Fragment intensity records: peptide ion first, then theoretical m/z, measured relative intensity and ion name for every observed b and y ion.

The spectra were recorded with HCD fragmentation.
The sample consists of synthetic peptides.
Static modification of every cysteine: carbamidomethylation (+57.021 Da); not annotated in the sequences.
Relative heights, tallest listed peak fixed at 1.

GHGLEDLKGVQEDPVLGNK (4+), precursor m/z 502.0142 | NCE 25
<peaks>
147.113  0.02 (y1+)
195.088  0.10 (b2+)
216.134  0.05 (y4++)
252.109  0.01 (b3+)
261.156  0.02 (y2+)
314.195  0.72 (y6++)
318.177  0.20 (y3+)
365.193  0.04 (b4+)
371.708  0.04 (y7++)
378.868  0.02 (b11+++)
421.882  0.02 (b12+++)
431.261  0.53 (y4+)
454.235  0.04 (b9++)
460.225  0.02 (b13+++)
492.576  0.15 (b14+++)
494.236  0.02 (b5+)
503.769  0.25 (b10++)
530.330  0.15 (y5+)
567.799  0.27 (b11++)
609.263  0.11 (b6+)
627.382  0.72 (y6+)
632.320  0.23 (b12++)
689.833  1.00 (b13++)
722.347  0.12 (b7+)
738.360  0.09 (b14++)
742.409  0.06 (y7+)
787.894  0.13 (b15++)
850.442  0.02 (b8+)
1006.532  0.02 (b10+)
</peaks>

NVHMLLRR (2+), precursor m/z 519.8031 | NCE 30
<peaks>
175.119  0.93 (y1+)
214.119  0.07 (b2+)
331.220  0.09 (y2+)
351.178  0.37 (b3+)
413.247  1.00 (y6++)
444.304  0.08 (y3+)
462.782  0.17 (y7++)
482.218  0.15 (b4+)
557.388  0.14 (y4+)
595.302  0.10 (b5+)
688.429  0.25 (y5+)
708.386  0.08 (b6+)
825.488  0.16 (y6+)
864.487  0.35 (b7+)
</peaks>

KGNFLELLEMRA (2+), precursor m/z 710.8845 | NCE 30
<peaks>
186.124  0.14 (b2+)
246.156  0.07 (y2+)
300.167  0.18 (b3+)
377.197  0.89 (y3+)
447.235  0.18 (b4+)
506.239  0.34 (y4+)
560.319  0.27 (b5+)
619.323  0.50 (y5+)
666.361  0.32 (b11++)
689.362  0.25 (b6+)
732.407  0.65 (y6+)
802.446  0.18 (b7+)
861.450  1.00 (y7+)
915.530  0.16 (b8+)
974.534  0.78 (y8+)
1044.572  0.27 (b9+)
1121.602  0.27 (y9+)
1175.613  0.04 (b10+)
1235.645  0.19 (y10+)
1292.667  0.59 (y11+)
</peaks>

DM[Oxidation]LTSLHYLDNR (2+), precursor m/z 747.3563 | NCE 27
<peaks>
175.119  0.05 (y1+)
263.070  0.40 (b2+)
289.162  1.00 (y2+)
376.154  0.16 (b3+)
404.189  0.12 (y3+)
409.201  0.05 (y6++)
477.201  0.12 (b4+)
509.259  0.05 (y8++)
517.273  0.18 (y4+)
559.783  0.18 (y9++)
564.233  0.02 (b5+)
616.325  0.23 (y10++)
677.317  0.04 (b6+)
680.336  0.39 (y5+)
689.843  0.21 (y11++)
814.376  0.12 (b7+)
817.395  0.51 (y6+)
930.479  0.14 (y7+)
977.440  0.07 (b8+)
1017.511  0.30 (y8+)
1090.524  0.05 (b9+)
1118.559  0.26 (y9+)
1205.551  0.25 (b10+)
1231.643  0.09 (y10+)
</peaks>

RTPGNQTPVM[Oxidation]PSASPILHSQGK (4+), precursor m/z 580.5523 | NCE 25
<peaks>
147.113  0.02 (y1+)
258.156  0.10 (b2+)
263.640  0.04 (b5++)
327.670  0.15 (b6++)
335.188  0.01 (y6++)
378.193  0.34 (b7++)
407.891  0.09 (y12+++)
412.230  0.04 (b4+)
419.225  0.04 (y4+)
426.720  0.08 (b8++)
440.256  0.04 (y8++)
456.903  0.09 (y13+++)
476.254  0.08 (b9++)
483.772  0.02 (y9++)
519.291  0.02 (y10++)
522.277  0.73 (y15+++)
526.273  0.10 (b5+)
549.772  0.16 (b10++)
555.959  0.09 (y16+++)
556.284  0.11 (y5+)
562.807  0.04 (y11++)
611.333  0.98 (y12++)
654.332  0.23 (b6+)
669.368  0.04 (y6+)
684.851  0.37 (y13++)
688.018  0.03 (y20+++)
720.849  0.02 (b14++)
734.385  0.06 (y14++)
755.379  0.45 (b7+)
782.911  1.00 (y15++)
833.435  0.09 (y16++)
879.505  0.07 (y8+)
951.501  0.06 (b9+)
966.537  0.04 (y9+)
1037.574  0.02 (y10+)
1098.536  0.02 (b10+)
1124.606  0.01 (y11+)
1221.659  0.08 (y12+)
</peaks>

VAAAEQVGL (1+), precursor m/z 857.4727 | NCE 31
<peaks>
132.102  0.04 (y1+)
171.113  0.13 (b2+)
189.123  0.21 (y2+)
242.150  0.47 (b3+)
288.192  0.08 (y3+)
313.187  0.38 (b4+)
416.250  0.19 (y4+)
442.230  0.42 (b5+)
570.288  1.00 (b6+)
669.357  0.37 (b7+)
726.378  0.10 (b8+)
</peaks>

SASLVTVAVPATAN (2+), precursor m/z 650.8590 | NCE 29
<peaks>
133.061  0.38 (y1+)
204.098  0.12 (y2+)
246.108  0.09 (b3+)
305.146  0.12 (y3+)
359.193  0.09 (b4+)
458.261  0.09 (b5+)
473.235  1.00 (y5+)
559.309  0.06 (b6+)
572.304  0.12 (y6+)
658.377  0.06 (b7+)
729.414  0.08 (b8+)
</peaks>

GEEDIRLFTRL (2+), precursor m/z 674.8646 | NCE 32
<peaks>
187.071  0.11 (b2+)
389.251  0.04 (y3+)
403.256  0.28 (y6++)
431.141  0.06 (b4+)
459.798  1.00 (y7++)
517.311  0.09 (y8++)
536.319  0.07 (y4+)
581.833  0.19 (y9++)
609.317  0.13 (b10++)
649.403  0.09 (y5+)
700.326  0.04 (b6+)
960.479  0.04 (b8+)
1061.526  0.02 (b9+)
</peaks>